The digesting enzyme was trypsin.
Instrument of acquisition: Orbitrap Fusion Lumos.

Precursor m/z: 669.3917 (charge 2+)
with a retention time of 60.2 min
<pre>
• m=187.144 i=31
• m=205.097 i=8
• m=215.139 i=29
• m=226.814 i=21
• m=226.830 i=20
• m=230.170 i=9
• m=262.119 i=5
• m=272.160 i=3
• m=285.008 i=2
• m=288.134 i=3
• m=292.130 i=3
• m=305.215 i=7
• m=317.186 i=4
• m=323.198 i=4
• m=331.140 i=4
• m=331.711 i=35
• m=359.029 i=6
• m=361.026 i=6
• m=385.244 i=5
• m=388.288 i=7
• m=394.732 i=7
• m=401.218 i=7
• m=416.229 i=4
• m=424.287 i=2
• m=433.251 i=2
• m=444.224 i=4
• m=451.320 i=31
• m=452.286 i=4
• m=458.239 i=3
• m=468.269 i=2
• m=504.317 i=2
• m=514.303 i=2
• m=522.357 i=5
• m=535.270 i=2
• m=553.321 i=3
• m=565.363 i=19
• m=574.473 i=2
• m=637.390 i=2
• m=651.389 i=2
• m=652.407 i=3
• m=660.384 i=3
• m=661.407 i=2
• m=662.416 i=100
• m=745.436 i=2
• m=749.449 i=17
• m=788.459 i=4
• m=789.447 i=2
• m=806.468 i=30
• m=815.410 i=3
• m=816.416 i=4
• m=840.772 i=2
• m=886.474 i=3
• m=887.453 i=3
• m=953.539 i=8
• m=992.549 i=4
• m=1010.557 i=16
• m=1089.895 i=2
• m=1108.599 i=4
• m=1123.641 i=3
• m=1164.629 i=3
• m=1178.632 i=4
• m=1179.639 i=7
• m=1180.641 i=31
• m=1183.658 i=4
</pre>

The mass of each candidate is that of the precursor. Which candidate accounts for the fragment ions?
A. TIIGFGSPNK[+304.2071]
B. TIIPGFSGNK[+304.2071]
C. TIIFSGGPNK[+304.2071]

Best fit: A

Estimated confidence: confident
Fragment matches: 187.144 -> a2; 205.097 -> internal GF; 215.139 -> b2; 262.119 -> internal GFG; 292.130 -> internal FGS; 305.215 -> whole tag; 385.244 -> b4; 394.732 -> y5-H2O^2; 451.320 -> y1; 468.269 -> y6-H2O^2; 514.303 -> b5-H2O; 553.321 -> y8-H2O^2; 565.363 -> y2; 660.384 -> p-H2O^2; 662.416 -> y3; 749.449 -> y4; 788.459 -> y5-H2O; 789.447 -> y5-NH3; 806.468 -> y5; 887.453 -> b9; 953.539 -> y6; 992.549 -> y7-H2O; 1010.557 -> y7; 1123.641 -> y8